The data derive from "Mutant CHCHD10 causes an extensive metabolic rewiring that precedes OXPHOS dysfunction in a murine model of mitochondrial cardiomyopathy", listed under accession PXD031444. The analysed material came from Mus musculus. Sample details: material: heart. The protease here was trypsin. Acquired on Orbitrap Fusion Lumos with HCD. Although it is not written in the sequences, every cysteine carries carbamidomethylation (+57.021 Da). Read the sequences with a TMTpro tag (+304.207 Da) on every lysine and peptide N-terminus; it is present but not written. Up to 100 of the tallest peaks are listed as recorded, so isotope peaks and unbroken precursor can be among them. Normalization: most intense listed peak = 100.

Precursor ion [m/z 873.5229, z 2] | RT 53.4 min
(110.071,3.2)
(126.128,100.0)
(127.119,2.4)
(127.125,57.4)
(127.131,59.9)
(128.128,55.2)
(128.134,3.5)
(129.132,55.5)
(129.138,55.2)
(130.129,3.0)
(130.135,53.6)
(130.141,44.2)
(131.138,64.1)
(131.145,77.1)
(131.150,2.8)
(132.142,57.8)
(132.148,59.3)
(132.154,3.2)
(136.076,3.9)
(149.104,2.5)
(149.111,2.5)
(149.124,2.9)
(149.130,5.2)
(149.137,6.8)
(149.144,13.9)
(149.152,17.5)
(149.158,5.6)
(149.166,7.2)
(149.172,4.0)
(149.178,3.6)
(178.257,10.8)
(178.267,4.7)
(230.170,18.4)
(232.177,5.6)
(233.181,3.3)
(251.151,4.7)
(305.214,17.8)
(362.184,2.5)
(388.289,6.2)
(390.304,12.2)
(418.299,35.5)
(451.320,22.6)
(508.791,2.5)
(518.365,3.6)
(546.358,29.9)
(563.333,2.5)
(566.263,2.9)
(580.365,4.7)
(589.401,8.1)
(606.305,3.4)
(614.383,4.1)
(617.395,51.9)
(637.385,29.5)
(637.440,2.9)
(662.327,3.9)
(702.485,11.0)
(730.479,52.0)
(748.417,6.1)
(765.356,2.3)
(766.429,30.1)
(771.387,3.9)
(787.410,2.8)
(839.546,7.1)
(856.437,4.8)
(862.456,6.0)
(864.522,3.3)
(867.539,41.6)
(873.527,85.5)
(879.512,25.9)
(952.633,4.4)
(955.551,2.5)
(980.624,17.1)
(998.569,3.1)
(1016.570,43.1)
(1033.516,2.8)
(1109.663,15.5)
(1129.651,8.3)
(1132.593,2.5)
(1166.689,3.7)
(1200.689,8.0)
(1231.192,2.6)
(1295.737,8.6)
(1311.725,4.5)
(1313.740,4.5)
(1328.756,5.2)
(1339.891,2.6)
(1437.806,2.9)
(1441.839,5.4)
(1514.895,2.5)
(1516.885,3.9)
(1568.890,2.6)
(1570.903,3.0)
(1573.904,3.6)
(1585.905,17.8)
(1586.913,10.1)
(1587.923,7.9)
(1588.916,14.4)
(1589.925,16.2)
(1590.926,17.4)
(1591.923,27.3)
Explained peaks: 110.071 (Imm-H) | 126.128 (reporter) | 127.119 (reporter) | 127.125 (reporter) | 127.131 (reporter) | 128.128 (reporter) | 128.134 (reporter) | 129.132 (reporter) | 129.138 (reporter) | 130.129 (reporter) | 130.135 (reporter) | 130.141 (reporter) | 131.138 (reporter) | 131.145 (reporter) | 131.150 (reporter) | 132.142 (reporter) | 132.148 (reporter) | 132.154 (reporter) | 251.151 (internal IH) | 305.214 (cleaved tag) | 390.304 (a_1) | 418.299 (b_1) | 451.320 (y_1) | 508.791 (y_6 2+) | 518.365 (a_2) | 546.358 (b_2) | 563.333 (y_2-NH3) | 580.365 (y_2) | 589.401 (a_3) | 617.395 (b_3) | 637.385 (y_3) | 702.485 (a_4) | 730.479 (b_4) | 748.417 (y_4-H2O) | 766.429 (y_4) | 839.546 (a_5) | 864.522 (p-H2O 2+) | 867.539 (b_5) | 873.527 (p 2+) | 879.512 (y_5) | 952.633 (a_6) | 980.624 (b_6) | 998.569 (y_6-H2O) | 1016.570 (y_6) | 1109.663 (b_7) | 1129.651 (y_7) | 1166.689 (b_8) | 1200.689 (y_8) | 1295.737 (b_9) | 1311.725 (y_9-NH3) | 1328.756 (y_9)
Peptide: LQAIHLEGEK (high, 99%)
Formula: C66[13C]14H134N16[15N]4O22; Calculated monoisotopic mass: 1745.0333 Da; Share of listed intensity explained: 81%; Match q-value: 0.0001; From protein: Myomesin 2 (Myom2, Q14BI5); Taxon: Mus musculus; Order taken from the database: none